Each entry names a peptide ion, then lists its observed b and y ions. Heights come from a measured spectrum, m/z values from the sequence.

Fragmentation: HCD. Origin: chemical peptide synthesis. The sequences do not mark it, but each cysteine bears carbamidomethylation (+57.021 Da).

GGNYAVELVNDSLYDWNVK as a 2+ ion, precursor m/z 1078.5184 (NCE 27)
ion 147.113: 0.12 "y1" / ion 229.093: 0.24 "b3" / ion 246.181: 0.11 "y2" / ion 360.224: 0.32 "y3" / ion 392.156: 0.16 "b4" /
ion 463.194: 0.41 "b5" / ion 546.303: 0.38 "y4" / ion 562.262: 0.33 "b6" / ion 661.330: 0.35 "y5" / ion 691.305: 0.22 "b7" /
ion 804.389: 0.31 "b8" / ion 824.394: 0.32 "y6" / ion 847.425: 0.02 "y14^2+" / ion 903.457: 0.22 "b9" / ion 937.478: 0.13 "y7" /
ion 1017.500: 0.03 "b10" / ion 1024.510: 0.34 "y8" / ion 1132.527: 0.03 "b11" / ion 1139.537: 0.26 "y9" / ion 1219.559: 0.02 "b12" /
ion 1253.580: 1.00 "y10" / ion 1352.648: 0.70 "y11" / ion 1465.732: 0.44 "y12" / ion 1594.775: 0.63 "y13" / ion 1693.843: 0.30 "y14" /
ion 1764.880: 0.11 "y15"

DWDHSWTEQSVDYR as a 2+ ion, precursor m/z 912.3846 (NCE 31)
ion 175.119: 0.10 "y1" / ion 302.114: 0.06 "b2" / ion 338.182: 1.00 "y2" / ion 417.140: 0.03 "b3" / ion 453.209: 0.07 "y3" /
ion 552.278: 0.03 "y4" / ion 554.199: 0.21 "b4" / ion 639.310: 0.09 "y5" / ion 641.231: 0.19 "b5" / ion 704.318: 0.15 "y11^2+" /
ion 761.831: 0.05 "y12^2+" / ion 767.368: 0.10 "y6" / ion 827.311: 0.04 "b6" / ion 854.871: 0.06 "y13^2+" / ion 896.411: 0.12 "y7" /
ion 928.358: 0.02 "b7" / ion 997.458: 0.26 "y8" / ion 1057.401: 0.02 "b8" / ion 1183.538: 0.29 "y9" / ion 1270.570: 0.35 "y10" /
ion 1486.587: 0.05 "b12" / ion 1522.656: 0.02 "y12"

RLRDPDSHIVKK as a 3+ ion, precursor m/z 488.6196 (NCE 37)
ion 147.113: 0.25 "y1" / ion 213.650: 0.04 "b3^2+" / ion 271.164: 0.44 "b4^2+" / ion 275.208: 0.19 "y2" / ion 374.276: 0.03 "y3" /
ion 377.204: 0.32 "b6^2+" / ion 420.720: 0.11 "b7^2+" / ion 489.249: 1.00 "b8^2+" / ion 541.320: 0.16 "b4" / ion 545.791: 0.43 "b9^2+" /
ion 595.325: 0.12 "b10^2+" / ion 659.373: 0.05 "b11^2+" / ion 753.400: 0.05 "b6" / ion 923.531: 0.03 "y8" / ion 977.491: 0.05 "b8" /
ion 1038.558: 0.03 "y9"

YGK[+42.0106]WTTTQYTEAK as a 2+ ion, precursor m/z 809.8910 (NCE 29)
ion 147.113: 0.06 "y1" / ion 218.150: 0.10 "y2" / ion 221.092: 0.02 "b2" / ion 347.193: 0.05 "y3" / ion 391.198: 1.00 "b3" /
ion 448.240: 0.15 "y4" / ion 577.277: 0.11 "b4" / ion 611.304: 0.12 "y5" / ion 678.325: 0.03 "b5" / ion 699.849: 0.03 "y11^2+" /
ion 739.362: 0.06 "y6" / ion 840.410: 0.15 "y7" / ion 941.457: 0.26 "y8" / ion 1042.505: 0.54 "y9" / ion 1228.584: 0.42 "y10" /
ion 1455.711: 0.02 "y12"

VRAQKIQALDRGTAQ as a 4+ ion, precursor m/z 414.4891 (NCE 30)
ion 147.076: 0.17 "y1" / ion 218.114: 0.01 "y2" / ion 256.177: 0.04 "b2" / ion 292.187: 0.05 "b5^2+" / ion 327.214: 0.03 "b3" /
ion 348.729: 0.24 "b6^2+" / ion 412.759: 0.06 "b7^2+" / ion 427.258: 0.05 "b11^3+" / ion 446.265: 0.08 "b12^3+" / ion 448.277: 0.09 "b8^2+" /
ion 455.272: 0.20 "b4" / ion 479.948: 1.00 "b13^3+" / ion 503.627: 0.63 "b14^3+" / ion 562.333: 0.03 "b10^2+" / ion 583.367: 0.36 "b5" /
ion 640.383: 0.01 "b11^2+" / ion 668.894: 0.02 "b12^2+" / ion 696.452: 0.06 "b6" / ion 719.418: 0.20 "b13^2+" / ion 754.936: 0.05 "b14^2+"

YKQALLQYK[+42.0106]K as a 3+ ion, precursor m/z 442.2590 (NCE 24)
ion 147.113: 0.08 "y1" / ion 240.644: 0.03 "y3^2+" / ion 246.134: 0.03 "b4^2+" / ion 292.166: 0.09 "b2" / ion 302.676: 0.16 "b5^2+" /
ion 304.674: 0.10 "y4^2+" / ion 317.218: 0.27 "y2" / ion 359.218: 0.09 "b6^2+" / ion 361.216: 0.14 "y5^2+" / ion 417.758: 0.01 "y6^2+" /
ion 420.224: 0.05 "b3" / ion 423.248: 0.05 "b7^2+" / ion 480.282: 0.97 "y3" / ion 491.261: 0.27 "b4" / ion 581.353: 0.15 "y9^2+" /
ion 604.345: 0.91 "b5" / ion 608.340: 1.00 "y4" / ion 717.429: 0.19 "b6" / ion 721.424: 0.52 "y5" / ion 834.508: 0.01 "y6" /
ion 845.488: 0.04 "b7"

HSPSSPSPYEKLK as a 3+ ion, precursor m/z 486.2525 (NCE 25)
ion 147.113: 0.04 "y1" / ion 225.098: 0.23 "b2" / ion 297.138: 0.19 "b6^2+" / ion 340.654: 0.15 "b7^2+" / ion 388.292: 0.04 "y3" /
ion 389.229: 1.00 "y6^2+" / ion 409.183: 0.04 "b4" / ion 481.271: 0.30 "y8^2+" / ion 496.215: 0.62 "b5" / ion 517.334: 0.11 "y4" /
ion 524.787: 0.02 "y9^2+" / ion 616.830: 0.21 "y11^2+" / ion 655.822: 0.04 "b12^2+" / ion 660.346: 0.11 "y12^2+" / ion 680.300: 0.32 "b7" /
ion 680.398: 0.17 "y5" / ion 777.451: 0.96 "y6" / ion 864.483: 0.13 "y7" / ion 961.535: 0.04 "y8"